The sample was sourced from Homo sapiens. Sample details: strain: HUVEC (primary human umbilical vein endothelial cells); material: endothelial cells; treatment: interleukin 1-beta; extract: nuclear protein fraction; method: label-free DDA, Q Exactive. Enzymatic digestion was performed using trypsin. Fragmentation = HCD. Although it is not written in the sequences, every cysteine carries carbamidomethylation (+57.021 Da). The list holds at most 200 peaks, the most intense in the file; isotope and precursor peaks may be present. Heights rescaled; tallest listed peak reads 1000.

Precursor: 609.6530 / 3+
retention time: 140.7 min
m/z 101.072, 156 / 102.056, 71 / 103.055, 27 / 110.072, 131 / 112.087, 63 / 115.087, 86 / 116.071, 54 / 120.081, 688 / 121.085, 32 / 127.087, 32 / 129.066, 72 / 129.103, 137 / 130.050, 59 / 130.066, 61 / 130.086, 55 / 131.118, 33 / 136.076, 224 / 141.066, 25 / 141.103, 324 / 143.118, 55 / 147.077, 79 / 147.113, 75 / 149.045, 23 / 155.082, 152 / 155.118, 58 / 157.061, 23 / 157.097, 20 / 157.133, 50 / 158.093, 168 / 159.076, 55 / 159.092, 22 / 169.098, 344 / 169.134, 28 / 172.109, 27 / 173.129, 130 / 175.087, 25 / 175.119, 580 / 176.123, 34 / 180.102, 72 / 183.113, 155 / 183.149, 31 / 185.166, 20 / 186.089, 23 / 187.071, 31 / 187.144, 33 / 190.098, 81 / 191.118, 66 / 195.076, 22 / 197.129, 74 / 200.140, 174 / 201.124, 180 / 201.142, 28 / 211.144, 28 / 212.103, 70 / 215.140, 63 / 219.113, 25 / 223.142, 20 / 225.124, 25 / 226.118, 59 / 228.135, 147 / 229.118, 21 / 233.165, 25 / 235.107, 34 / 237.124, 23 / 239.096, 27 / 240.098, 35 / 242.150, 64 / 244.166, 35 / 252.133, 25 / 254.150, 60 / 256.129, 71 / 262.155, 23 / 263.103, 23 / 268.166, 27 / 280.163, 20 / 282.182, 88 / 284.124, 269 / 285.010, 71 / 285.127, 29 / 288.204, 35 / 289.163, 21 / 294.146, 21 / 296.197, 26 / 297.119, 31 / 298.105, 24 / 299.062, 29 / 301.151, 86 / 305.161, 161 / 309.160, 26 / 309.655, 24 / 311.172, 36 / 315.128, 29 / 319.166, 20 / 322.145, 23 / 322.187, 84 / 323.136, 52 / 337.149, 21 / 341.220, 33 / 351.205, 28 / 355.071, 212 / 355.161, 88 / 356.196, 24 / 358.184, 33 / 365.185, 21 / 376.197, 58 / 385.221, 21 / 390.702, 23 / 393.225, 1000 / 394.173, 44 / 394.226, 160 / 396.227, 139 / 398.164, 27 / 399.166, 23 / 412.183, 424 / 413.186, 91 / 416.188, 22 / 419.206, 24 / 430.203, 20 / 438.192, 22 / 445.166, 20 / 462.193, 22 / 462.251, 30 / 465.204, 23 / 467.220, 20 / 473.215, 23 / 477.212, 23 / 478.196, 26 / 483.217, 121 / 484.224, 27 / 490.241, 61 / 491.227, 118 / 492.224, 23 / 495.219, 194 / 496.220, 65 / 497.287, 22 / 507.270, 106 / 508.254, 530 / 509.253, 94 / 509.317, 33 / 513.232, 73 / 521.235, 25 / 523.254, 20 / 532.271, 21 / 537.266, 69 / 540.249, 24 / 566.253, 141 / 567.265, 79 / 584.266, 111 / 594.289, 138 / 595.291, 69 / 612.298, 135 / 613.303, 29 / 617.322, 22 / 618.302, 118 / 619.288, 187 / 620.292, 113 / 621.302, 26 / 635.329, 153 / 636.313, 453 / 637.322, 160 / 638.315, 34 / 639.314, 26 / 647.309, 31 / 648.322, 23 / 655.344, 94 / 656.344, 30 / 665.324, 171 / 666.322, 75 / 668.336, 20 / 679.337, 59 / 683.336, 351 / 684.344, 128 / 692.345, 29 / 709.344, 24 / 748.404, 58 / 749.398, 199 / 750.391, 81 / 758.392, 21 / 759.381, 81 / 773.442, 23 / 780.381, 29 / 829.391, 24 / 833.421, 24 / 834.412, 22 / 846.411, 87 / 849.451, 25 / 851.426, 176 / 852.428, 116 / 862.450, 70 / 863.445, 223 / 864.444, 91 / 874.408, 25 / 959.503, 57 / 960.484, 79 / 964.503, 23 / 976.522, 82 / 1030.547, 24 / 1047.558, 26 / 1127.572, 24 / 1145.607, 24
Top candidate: APGEQTVPALNLQN(deam)AFR
Estimated confidence: very high, 98%
Other possibilities: none
Precursor mass error: +2.7 ppm
Cleavages seen: 15 of 16
Species: Homo sapiens
Measured neutral mass: 1825.937 Da
Order not fixed by the main ion series: A1-P2
Fragment ions: y3 393.225; imm. F 120.081; y1 175.119; y4 508.254; y5 636.313; int. PGEQ 412.183; b7 683.336; b2 169.098; a2 141.103; int. PGE 284.124; y7 863.445; y6 749.398; y5-NH3 619.288; int. TV 201.124; b9 851.426; int. LN-CO 200.140; b7-H2O 665.324; y1-NH3 158.093; y2-NH3 305.161; y5 isotope 637.322; y3 isotope 394.226; imm. Q 101.072; int. TV-H2O 183.113; int. PG 155.082; int. LN 228.135; b6-H2O 566.253; int. PALN 396.227; int. PGEQTV 612.298; int. TV-CO 173.129; b7 isotope 684.344; b5 483.217; y4-NH3 491.227; b9 isotope 852.428; y5-NH3 isotope 620.292; b6 584.266; a7 655.344; y4 isotope 509.253; int. PGEQ isotope 413.186; y7 isotope 864.444; b4 355.161; int. PAL 282.182; y7-NH3 846.411; y2 322.187; y8 976.522; b7-H2O isotope 666.322; int. VP 197.129; int. PGEQT 513.232; imm. E 102.056; int. AF-CO 191.118; int. LQ 242.150; imm. R-NH3 112.087; y4-H2O 490.241; b3 226.118; y3-NH3 376.197; y8-NH3 959.503; int. GE-CO 159.076; y1 isotope 176.123; int. LNL 341.220; imm. F isotope 121.085; int. PG-CO 127.087; int. GEQ-H2O 297.119; int. GE 187.071; a7 isotope 656.344; b8 780.381; int. PGE isotope 285.127; int. GEQ 315.128; int. PGEQTV isotope 613.303; int. VP-CO 169.134; int. LN-CO isotope 201.142; b5 isotope 484.224; int. VPA 268.166; y9 1047.558; int. AF 219.113; b9-H2O 833.421; int. NLQ 356.196; y10-NH3 1127.572; b10 964.503; b5-H2O 465.204; b4-H2O 337.149